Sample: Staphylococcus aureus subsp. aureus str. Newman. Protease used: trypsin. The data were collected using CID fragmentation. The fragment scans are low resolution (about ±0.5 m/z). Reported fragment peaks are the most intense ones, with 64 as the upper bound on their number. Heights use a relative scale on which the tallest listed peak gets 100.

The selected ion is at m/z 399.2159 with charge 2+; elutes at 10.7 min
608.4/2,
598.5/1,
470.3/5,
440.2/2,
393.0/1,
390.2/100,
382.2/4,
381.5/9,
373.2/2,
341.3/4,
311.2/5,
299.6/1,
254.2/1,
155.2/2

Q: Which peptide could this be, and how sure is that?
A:
* QAQESVK(+8.01): near certain

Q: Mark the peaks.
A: prec-H2O++ = 390.2, y4+ = 470.3, b3-NH3+ = 311.2, y3+ = 341.3, y1+ = 155.2

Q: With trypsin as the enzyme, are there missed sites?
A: Count: 0.

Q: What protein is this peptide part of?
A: Small ribosomal subunit protein uS2 (rpsB, A6QGF6), residues 75 to 81.